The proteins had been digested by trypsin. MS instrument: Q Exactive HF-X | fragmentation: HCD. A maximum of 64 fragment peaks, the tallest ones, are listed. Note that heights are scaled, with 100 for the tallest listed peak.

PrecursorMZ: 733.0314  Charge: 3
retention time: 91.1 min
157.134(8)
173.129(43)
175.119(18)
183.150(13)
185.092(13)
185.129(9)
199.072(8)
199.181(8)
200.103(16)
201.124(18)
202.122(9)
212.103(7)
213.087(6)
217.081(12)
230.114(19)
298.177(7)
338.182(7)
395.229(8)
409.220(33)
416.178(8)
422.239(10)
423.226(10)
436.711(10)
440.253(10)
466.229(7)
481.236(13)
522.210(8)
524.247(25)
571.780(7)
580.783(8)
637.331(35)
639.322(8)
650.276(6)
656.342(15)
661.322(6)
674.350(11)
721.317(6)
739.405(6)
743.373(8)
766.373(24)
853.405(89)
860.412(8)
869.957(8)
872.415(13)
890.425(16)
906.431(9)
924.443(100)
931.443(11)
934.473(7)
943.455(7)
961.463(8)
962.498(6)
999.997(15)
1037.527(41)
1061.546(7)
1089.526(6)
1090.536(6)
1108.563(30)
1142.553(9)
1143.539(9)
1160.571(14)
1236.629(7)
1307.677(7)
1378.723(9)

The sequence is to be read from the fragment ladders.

Since the precursor at m/z 733.0314 has charge 3+, its neutral mass is 2196.072 Da.

Beginning at water plus a proton (19.018), read the y ions from the C-terminus:
y1 175.119: +156.101 = R
y2 338.182: +163.063 = Y
y3 409.220: +71.038 = A
y4 524.247: +115.027 = D
y5 637.331: +113.084 = L/I
y6 766.373: +129.042 = E
y7 853.405: +87.032 = S
y8 924.443: +71.038 = A
y9 1037.527: +113.084 = L/I
y10 1108.563: +71.036 = A
y11 1236.629: +128.066 = Q
From: last y ion; to: whole peptide (MH+); difference: 960.45 = a gap of unknown composition

b ions read from the N-terminal end; the starting point is a proton (1.007):
b2 230.114: +229.107 = possibly Q + T
b4 440.253: +210.139 = possibly L/I + P
b6 674.350: +234.097 = possibly A + Y, or F + S, or H + P
b8 890.425: +216.075 = possibly D + T, or E + S
b9 961.463: +71.038 = A
b10 1089.526: +128.063 = Q

From these steps alone: {229.107}{210.139}{234.097}{216.075}AQALASELDAYR. L is written for L/I.

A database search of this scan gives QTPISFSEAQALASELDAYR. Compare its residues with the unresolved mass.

The gap of 229.107 is QT, calculated 229.106.
The gap of 210.139 is PI, calculated 210.137.
The gap of 234.097 is SF, calculated 234.100.
The gap of 216.075 is SE, calculated 216.075.
Total: 2196.070 Da calculated, 2196.072 Da from the precursor.

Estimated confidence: confident, 99%
Ions assigned: 157.134 (int. AL-CO); 173.129 (int. IS-CO); 175.119 (y1); 185.129 (int. AL); 199.072 (int. SE-H2O); 200.103 (int. AQ); 201.124 (int. IS); 212.103 (b2-H2O); 213.087 (b2-NH3); 217.081 (int. SE); 230.114 (b2); 298.177 (int. PIS); 338.182 (y2); 409.220 (y3); 416.178 (int. SEAQ); 422.239 (b4-H2O); 423.226 (b4-NH3); 440.253 (b4); 524.247 (y4); 637.331 (y5); 656.342 (b6-H2O); 661.322 (int. PISFSE); 674.350 (b6); 743.373 (b7-H2O); 766.373 (y6); 853.405 (y7); 872.415 (b8-H2O); 890.425 (b8); 906.431 (y8-H2O); 924.443 (y8); 943.455 (b9-H2O); 961.463 (b9); 1037.527 (y9); 1089.526 (b10); 1090.536 (b10 isotope); 1108.563 (y10); 1142.553 (b11-H2O); 1143.539 (b11-NH3); 1236.629 (y11)